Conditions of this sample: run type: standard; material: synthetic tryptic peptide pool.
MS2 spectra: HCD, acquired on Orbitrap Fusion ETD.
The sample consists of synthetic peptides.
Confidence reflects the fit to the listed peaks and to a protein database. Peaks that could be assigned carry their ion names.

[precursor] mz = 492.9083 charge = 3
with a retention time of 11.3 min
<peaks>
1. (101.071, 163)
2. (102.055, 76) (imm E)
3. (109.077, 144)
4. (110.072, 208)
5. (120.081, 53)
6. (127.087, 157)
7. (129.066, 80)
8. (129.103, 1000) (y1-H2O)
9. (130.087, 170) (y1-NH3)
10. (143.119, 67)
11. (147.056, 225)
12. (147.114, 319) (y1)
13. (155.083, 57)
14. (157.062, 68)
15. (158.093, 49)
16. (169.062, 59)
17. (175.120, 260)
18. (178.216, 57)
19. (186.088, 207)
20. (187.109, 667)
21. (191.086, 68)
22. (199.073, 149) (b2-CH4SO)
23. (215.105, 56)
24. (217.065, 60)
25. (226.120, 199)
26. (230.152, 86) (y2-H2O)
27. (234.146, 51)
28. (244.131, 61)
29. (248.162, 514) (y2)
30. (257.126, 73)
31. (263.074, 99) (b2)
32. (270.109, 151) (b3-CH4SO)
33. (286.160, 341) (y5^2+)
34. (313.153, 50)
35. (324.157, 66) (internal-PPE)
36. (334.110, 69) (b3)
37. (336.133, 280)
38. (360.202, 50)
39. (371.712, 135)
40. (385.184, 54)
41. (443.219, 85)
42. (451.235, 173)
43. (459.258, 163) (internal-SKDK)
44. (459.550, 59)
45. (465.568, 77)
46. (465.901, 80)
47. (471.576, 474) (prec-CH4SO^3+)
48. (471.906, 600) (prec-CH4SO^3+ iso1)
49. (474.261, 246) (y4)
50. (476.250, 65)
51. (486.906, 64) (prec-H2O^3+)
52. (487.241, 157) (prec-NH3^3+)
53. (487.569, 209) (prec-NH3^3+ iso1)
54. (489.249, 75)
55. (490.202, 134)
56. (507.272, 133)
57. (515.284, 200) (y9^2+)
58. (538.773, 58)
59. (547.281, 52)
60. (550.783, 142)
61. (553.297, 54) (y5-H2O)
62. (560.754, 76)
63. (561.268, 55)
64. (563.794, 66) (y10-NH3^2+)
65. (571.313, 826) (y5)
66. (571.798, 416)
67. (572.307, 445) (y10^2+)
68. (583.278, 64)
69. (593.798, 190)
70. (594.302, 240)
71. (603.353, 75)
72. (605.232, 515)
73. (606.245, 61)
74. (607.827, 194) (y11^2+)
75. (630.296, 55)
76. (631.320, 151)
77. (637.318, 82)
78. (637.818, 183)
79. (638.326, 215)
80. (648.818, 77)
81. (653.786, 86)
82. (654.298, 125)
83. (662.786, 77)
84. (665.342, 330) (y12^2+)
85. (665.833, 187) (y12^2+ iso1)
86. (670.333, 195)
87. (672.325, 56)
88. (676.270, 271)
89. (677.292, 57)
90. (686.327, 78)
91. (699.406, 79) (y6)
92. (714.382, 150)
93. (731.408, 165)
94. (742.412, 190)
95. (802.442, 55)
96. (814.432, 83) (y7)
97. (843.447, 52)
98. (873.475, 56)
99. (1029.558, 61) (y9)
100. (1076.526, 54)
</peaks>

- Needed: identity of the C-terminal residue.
  K (lysine).

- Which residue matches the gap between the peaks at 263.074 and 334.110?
  A gap of 71.036 fits alanine (A), residue mass 71.037.

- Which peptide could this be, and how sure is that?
  M[Oxidation]DANSKDKPPETK (prob. 0.99)

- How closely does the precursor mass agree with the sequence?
  With a calculated m/z of 492.9048, the error comes to +7.1 ppm.

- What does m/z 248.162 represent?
  m/z 248.162 corresponds to y2, i.e. the last 2 residues (TK), charge 1+.

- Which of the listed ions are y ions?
  y1, y2, y4, y5, y6, y7, y9, y10, y11 and y12.